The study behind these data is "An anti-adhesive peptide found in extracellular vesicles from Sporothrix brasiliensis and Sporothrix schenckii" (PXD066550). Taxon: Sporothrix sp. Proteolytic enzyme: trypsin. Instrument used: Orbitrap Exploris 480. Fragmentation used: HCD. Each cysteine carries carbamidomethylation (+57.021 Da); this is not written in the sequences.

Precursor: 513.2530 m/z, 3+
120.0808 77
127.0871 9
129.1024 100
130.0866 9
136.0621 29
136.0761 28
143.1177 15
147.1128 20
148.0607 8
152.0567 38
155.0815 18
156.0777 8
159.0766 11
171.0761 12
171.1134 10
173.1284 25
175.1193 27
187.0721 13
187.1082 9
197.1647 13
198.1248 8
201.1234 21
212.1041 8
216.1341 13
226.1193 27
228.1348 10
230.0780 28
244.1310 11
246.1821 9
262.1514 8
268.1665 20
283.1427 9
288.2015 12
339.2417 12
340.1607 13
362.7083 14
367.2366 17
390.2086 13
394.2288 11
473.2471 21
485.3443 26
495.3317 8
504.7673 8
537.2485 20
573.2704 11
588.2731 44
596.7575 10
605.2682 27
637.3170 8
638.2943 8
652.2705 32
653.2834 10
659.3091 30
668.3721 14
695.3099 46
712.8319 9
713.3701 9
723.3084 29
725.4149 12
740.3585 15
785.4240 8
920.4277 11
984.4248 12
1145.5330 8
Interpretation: LSKPQNFADM(ox)QSR [0.99]
PTMs: oxidation on M10; Precursor error: +1.1 ppm; Backbone bonds with an ion: 11 of 12; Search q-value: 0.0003; Precursor neutral mass: 1536.737 Da; Residues whose order the peaks leave open: P4-Q5
Matched peaks: 175.1193 [y1]; 262.1514 [y2]; 390.2086 [y3]; 537.2485 [y4]; 652.2705 [y5]; 723.3084 [y6]; 984.4248 [y8]; 605.2682 [y10++]; 712.8319 [y12++]; 201.1234 [b2]; 668.3721 [b6]; 473.2471 [y4-CH4SO]; 588.2731 [y5-CH4SO]; 659.3091 [y6-CH4SO]; 920.4277 [y8-CH4SO]; 1145.5330 [y10-CH4SO]; 573.2704 [y10-CH4SO++]; 596.7575 [y10-NH3++]; 173.1284 [a2]; 340.1607 [internal PQN]; 120.0808 [imm F]